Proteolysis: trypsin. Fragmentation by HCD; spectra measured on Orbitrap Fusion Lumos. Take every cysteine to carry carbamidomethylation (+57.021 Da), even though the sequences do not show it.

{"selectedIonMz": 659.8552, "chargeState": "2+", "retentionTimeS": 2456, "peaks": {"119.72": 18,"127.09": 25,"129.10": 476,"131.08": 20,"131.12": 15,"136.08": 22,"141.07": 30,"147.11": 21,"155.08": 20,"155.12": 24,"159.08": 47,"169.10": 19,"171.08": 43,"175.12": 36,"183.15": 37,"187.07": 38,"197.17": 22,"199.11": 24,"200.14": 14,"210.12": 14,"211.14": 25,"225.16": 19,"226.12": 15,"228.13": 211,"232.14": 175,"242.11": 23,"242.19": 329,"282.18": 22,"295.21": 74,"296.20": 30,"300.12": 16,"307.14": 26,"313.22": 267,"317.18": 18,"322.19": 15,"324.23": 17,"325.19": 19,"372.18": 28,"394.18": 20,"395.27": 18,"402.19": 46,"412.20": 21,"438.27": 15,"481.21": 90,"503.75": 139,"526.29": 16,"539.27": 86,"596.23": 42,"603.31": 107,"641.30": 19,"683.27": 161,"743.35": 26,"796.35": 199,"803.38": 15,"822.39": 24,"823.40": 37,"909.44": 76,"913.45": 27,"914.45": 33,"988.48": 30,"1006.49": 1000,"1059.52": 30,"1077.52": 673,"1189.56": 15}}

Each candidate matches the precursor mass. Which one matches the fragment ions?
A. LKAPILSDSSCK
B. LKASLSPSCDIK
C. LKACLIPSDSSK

A fits best.

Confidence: 99%
Assigned peaks: y1-H2O = 129.10 | y1 = 147.11 | int(AP) = 169.10 | int(PI-CO) = 183.15 | int(KA) = 200.14 | int(PI) = 211.14 | b2-NH3 = 225.16 | b2 = 242.19 | int(API) = 282.18 | b3-H2O = 295.21 | b3-NH3 = 296.20 | y2 = 307.14 | b3 = 313.22 | int(PIL) = 324.23 | y3 = 394.18 | int(APIL) = 395.27 | y4 = 481.21 | y9²⁺ = 503.75 | int(PILSD) = 526.29 | y10²⁺ = 539.27 | y5 = 596.23 | y11²⁺ = 603.31 | y6 = 683.27 | y7 = 796.35 | y8 = 909.44 | y9-H2O = 988.48 | y9 = 1006.49 | y10-H2O = 1059.52 | y10 = 1077.52